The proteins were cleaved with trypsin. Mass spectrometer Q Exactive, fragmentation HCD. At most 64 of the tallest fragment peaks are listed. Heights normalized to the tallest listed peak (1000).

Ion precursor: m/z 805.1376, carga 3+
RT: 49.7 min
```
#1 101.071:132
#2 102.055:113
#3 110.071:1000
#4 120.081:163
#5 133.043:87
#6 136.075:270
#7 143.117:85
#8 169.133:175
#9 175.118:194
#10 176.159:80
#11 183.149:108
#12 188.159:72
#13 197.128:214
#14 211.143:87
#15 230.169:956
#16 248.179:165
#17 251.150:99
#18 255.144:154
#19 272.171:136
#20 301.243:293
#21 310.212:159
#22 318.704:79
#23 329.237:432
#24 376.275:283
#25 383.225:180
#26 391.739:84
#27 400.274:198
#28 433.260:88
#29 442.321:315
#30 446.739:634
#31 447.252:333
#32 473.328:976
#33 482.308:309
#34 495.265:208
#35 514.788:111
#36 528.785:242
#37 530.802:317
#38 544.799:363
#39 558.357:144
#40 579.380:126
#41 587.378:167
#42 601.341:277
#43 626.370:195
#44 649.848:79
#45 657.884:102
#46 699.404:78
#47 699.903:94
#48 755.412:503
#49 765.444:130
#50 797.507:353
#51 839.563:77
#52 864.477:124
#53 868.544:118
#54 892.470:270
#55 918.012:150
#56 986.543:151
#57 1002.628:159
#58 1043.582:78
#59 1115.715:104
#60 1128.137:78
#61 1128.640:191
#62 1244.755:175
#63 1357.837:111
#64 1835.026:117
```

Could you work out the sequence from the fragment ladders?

The precursor is at m/z 805.1376, its charge is 3+, and its neutral mass is 2412.391 Da.

Start at 19.018 (water plus a proton) and follow the y series from the C-terminus:
y1 175.118: +156.100 = R
y2 272.171: +97.053 = P
y4 482.308: +210.137 = a gap that could be L/I + P
y5 839.563: +357.255 = K(+229.16)
y6 1002.628: +163.065 = Y
y7 1115.715: +113.087 = L/I
y8 1244.755: +129.040 = E
y9 1357.837: +113.082 = L/I
y ion 1835.026: +477.189 = a gap (residues unknown)
Subtract the last y ion from the whole peptide (MH+): 578.37 = a gap (residues unknown)

b ladder from the N-terminus, baseline proton = 1.007:
b1 329.237: +328.230 = V with the terminal +229.16
b2 442.321: +113.084 = L/I
b3 579.380: +137.059 = H
b ion 765.444: +186.064 = a gap that could be W, or A + D, or E + G

The complement of y 1357.837 lies 291.12 from b 765.444: a gap that could be Q + Y

Partial sequence: [+229.1629]-VLH{186.064}{291.12}LELYK[+229.1629]{210.137}PR. L is written for L/I.

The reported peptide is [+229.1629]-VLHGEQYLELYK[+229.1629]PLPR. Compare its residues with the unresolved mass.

186.064 = GE (calculated 186.064)
291.12 = QY (calculated 291.122)
210.137 = PL (calculated 210.137)
Whole peptide: calculated 2412.393 Da, measured 2412.391.

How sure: high
Fragment ions: {"immonium Q": 101.071, "immonium E": 102.055, "immonium H": 110.071, "immonium Y": 136.075, "y1": 175.118, "cleaved tag": 230.169, "y2-NH3": 255.144, "y2": 272.171, "a1": 301.243, "b4^2+": 318.704, "b1": 329.237, "b5^2+": 383.225, "b2": 442.321, "b6^2+": 447.252, "y4": 482.308, "b7^2+": 528.785, "y7^2+": 558.357, "b3": 579.380, "b9^2+": 649.848, "b5": 765.444, "y5": 839.563, "y13^2+": 918.012, "y14^2+": 986.543, "y6": 1002.628, "y7": 1115.715, "y8": 1244.755, "y9": 1357.837, "y13": 1835.026}